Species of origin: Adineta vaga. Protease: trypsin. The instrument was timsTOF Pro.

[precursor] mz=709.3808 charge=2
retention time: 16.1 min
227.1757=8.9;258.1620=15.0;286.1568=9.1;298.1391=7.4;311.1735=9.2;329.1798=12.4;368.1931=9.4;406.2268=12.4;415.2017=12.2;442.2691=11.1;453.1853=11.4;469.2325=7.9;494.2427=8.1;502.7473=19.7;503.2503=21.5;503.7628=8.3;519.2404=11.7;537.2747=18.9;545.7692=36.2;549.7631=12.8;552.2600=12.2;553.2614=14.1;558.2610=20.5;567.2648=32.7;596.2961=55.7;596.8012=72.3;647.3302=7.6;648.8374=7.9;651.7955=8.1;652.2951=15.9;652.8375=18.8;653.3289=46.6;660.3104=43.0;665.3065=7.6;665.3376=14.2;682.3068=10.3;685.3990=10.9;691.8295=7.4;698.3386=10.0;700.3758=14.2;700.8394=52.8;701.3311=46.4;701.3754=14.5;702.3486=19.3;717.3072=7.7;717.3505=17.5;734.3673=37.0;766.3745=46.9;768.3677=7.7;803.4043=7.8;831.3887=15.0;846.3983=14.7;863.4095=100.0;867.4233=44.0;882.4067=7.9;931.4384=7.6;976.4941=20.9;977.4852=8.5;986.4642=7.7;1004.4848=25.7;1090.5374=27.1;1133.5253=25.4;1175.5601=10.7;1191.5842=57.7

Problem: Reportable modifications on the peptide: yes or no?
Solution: Modifications to report: none.

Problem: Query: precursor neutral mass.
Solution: 1416.747 Da, which is the difference m/z − 1.00728 multiplied by 2.

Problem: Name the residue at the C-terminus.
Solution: K, that is, lysine.

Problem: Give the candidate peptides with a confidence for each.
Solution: IITNIESKEENK (0.99)

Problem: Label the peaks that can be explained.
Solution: y4 519.2404 | y5 647.3302 | y6 734.3673 | y7 863.4095 | y8 976.4941 | y9 1090.5374 | y9^2+ 545.7692 | y10 1191.5842 | y10^2+ 596.2961 | y11^2+ 652.8375 | b2 227.1757 | b4 442.2691 | precursor-18^2+ 700.3758 | internal-ITN-18 311.1735 | internal-ITN 329.1798 | y10^2+ iso1 596.8012

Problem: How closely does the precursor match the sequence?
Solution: Referenced to the computed m/z of 709.3803, the error is +0.7 ppm.

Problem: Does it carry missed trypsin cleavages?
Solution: Missed after K8; count 1.